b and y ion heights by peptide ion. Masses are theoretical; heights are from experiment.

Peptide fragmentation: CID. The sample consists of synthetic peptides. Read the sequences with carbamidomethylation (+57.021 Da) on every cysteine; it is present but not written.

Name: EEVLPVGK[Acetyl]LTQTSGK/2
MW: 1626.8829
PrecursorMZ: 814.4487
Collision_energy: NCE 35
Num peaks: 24
259.09 30 b2
291.17 10 y3
358.16 110 b3
392.21 30 y4
452.76 50 y8^2
471.24 80 b4
520.27 40 y5
579.33 370 y11^2
621.32 70 y6
635.87 170 y12^2
667.37 40 b6
685.41 50 y13^2
724.39 10 b7
734.40 130 y7
894.49 50 b8
904.51 20 y8
961.53 190 y9
1007.58 50 b9
1060.60 30 y10
1108.62 20 b10
1157.65 999 y11
1236.68 40 b11
1270.74 90 y12
1337.73 20 b12

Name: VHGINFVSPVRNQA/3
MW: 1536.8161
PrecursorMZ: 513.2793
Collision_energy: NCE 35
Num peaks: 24
237.13 30 b2
332.16 20 y3
334.68 110 b6^2
342.69 779 y6^2
384.21 669 b7^2
386.21 829 y7^2
407.24 70 b4
427.73 619 b8^2
435.74 30 y8^2
476.26 50 b9^2
488.26 70 y4
521.28 20 b5
525.79 10 b10^2
587.33 50 y5
603.84 60 b11^2
622.84 30 y11^2
651.35 30 y12^2
660.86 30 b12^2
668.35 450 b6
684.38 629 y6
724.89 140 b13^2
767.42 500 b7
771.41 999 y7
854.45 260 b8

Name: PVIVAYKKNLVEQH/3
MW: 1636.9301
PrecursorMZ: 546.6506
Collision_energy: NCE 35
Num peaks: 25
156.08 20 y1
197.13 100 b2
284.14 20 y2
310.21 60 b3
409.28 30 b4
413.18 10 y3
434.24 20 y7^2
450.29 20 b8^2
480.32 30 b5
498.29 20 y8^2
507.31 20 b9^2
512.25 40 y4
563.85 20 b10^2
579.82 50 y9^2
613.39 20 b11^2
615.34 130 y10^2
625.33 20 y5
643.38 20 b6
664.87 360 y11^2
677.91 50 b12^2
721.41 999 y12^2
739.37 40 y6
741.94 290 b13^2
771.48 110 b7
867.47 20 y7

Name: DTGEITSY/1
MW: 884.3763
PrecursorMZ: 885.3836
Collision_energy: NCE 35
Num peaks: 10
269.11 23 y2
370.16 46 y3
403.15 244 b4
483.24 128 y4
516.23 697 b5
612.29 12 y5
617.28 848 b6
669.31 151 y6
704.31 999 b7
770.36 12 y7

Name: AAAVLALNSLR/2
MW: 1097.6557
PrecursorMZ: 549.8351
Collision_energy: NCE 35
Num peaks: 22
175.12 60 y1
214.12 130 b3
288.20 200 y2
313.19 360 b4
337.20 30 y6^2
375.24 290 y3
393.75 40 y7^2
426.27 559 b5
443.28 120 y8^2
478.80 270 y9^2
489.28 649 y4
497.31 759 b6
514.32 300 y10^2
602.36 639 y5
610.39 559 b7
673.40 999 y6
724.44 200 b8
786.48 939 y7
811.47 160 b9
885.55 130 y8
924.55 120 b10
956.59 50 y9

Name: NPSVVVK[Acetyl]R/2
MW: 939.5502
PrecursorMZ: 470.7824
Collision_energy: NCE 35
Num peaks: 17
175.12 40 y1
212.10 150 b2
272.18 50 y4^2
299.14 70 b3
321.72 10 y5^2
345.22 170 y2
365.23 100 y6^2
383.73 20 b7^2
398.20 170 b4
413.76 430 y7^2
444.29 430 y3
497.27 180 b5
543.36 999 y4
596.34 80 b6
642.43 260 y5
729.46 180 y6
766.45 50 b7

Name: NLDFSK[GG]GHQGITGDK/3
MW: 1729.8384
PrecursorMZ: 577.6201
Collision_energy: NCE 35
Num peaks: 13
228.13 60 b2
343.16 20 b3
456.73 40 y9^2
490.23 10 b4
533.29 20 y5
571.27 10 b9^2
590.31 10 y6
621.32 80 y11^2
694.85 140 y12^2
718.37 10 y7
752.36 999 y13^2
792.87 20 b14^2
808.90 30 y14^2

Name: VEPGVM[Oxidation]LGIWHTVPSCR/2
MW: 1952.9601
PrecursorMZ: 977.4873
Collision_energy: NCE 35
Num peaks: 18
519.23 240 y4
618.30 40 y5
719.35 50 y6
736.86 20 y12^2
742.38 10 b7
856.41 80 y7
863.43 999 y15^2
912.49 50 b9
927.95 20 y16^2
1042.49 90 y8
1098.57 20 b10
1155.57 20 y9
1212.59 60 y10
1235.62 20 b11
1325.68 30 y11
1336.67 20 b12
1435.74 120 b13
1472.71 20 y12

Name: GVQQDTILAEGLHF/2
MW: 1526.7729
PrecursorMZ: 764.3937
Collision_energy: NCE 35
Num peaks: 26
285.16 90 b3
303.15 130 y2
413.21 50 b4
416.23 30 y3
473.25 579 y4
528.24 90 b5
558.29 10 y10^2
602.29 519 y5
622.32 30 y11^2
629.29 360 b6
673.33 999 y6
681.85 330 b13^2
686.35 719 y12^2
735.88 140 y13^2
742.37 470 b7
786.41 899 y7
855.46 470 b8
899.50 270 y8
926.49 360 b9
1000.55 350 y9
1055.54 450 b10
1112.56 50 b11
1115.57 270 y10
1225.64 150 b12
1243.63 240 y11
1371.69 20 y12

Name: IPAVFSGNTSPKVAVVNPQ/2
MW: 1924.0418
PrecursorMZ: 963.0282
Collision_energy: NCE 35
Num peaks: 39
358.17 180 y3
381.25 30 b4
457.24 40 y4
528.32 50 b5
556.31 30 y5
615.35 20 b6
627.35 40 y6
655.86 10 y13^2
672.37 40 b7
685.38 20 b14^2
699.37 10 y14^2
726.41 40 y7
734.91 60 b15^2
784.45 100 b16^2
786.41 100 b8
822.44 30 y16^2
841.47 509 b17^2
854.51 30 y8
857.96 40 y17^2
887.46 100 b9
889.99 220 b18^2
906.49 80 y18^2
951.56 230 y9
974.49 130 b10
1038.59 140 y10
1071.55 20 b11
1139.64 120 y11
1199.64 30 b12
1253.68 60 y12
1298.71 140 b13
1310.71 130 y13
1369.75 120 b14
1397.74 160 y14
1468.82 330 b15
1544.81 140 y15
1567.88 659 b16
1643.88 10 y16
1681.93 999 b17
1714.91 20 y17

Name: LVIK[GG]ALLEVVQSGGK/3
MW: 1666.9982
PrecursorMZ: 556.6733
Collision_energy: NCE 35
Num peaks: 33
204.13 10 y2
213.16 190 b2
261.16 50 y3
288.16 40 y6^2
326.24 60 b3
337.70 70 y7^2
348.19 180 y4
376.76 40 b6^2
402.22 60 y8^2
433.30 100 b7^2
458.76 120 y9^2
476.25 230 y5
497.82 140 b8^2
515.30 30 y10^2
547.35 130 b9^2
568.38 40 b4
575.31 440 y6
596.89 160 b10^2
639.42 60 b5
660.92 130 b11^2
671.89 100 y12^2
674.38 260 y7
704.43 40 b12^2
728.43 999 y13^2
732.94 20 b13^2
752.50 140 b6
761.45 20 b14^2
777.96 40 y14^2
803.43 170 y8
865.59 90 b7
916.51 40 y9
994.63 70 b8
1093.70 40 b9

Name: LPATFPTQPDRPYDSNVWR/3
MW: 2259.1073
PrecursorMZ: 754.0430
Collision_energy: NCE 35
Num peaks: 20
282.18 10 b3
383.23 20 b4
530.30 40 b5
596.80 70 y9^2
627.35 30 b6
654.31 20 y10^2
661.34 100 y5
702.84 80 y11^2
728.40 10 b7
742.88 10 b13^2
800.39 50 b14^2
817.39 40 y13^2
856.46 30 b8
865.92 999 y14^2
939.43 340 y7
989.97 360 y16^2
1025.49 410 y17^2
1036.48 20 y8
1068.54 10 b10
1074.02 80 y18^2

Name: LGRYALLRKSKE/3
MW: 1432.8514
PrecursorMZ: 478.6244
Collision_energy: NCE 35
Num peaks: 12
148.06 24 y1
171.11 24 b2
324.20 73 y5^2
380.74 24 y6^2
472.80 244 y8^2
536.34 195 b9^2
554.33 49 y9^2
561.31 49 b5
579.86 98 b10^2
632.38 463 y10^2
643.91 999 b11^2
674.40 49 b6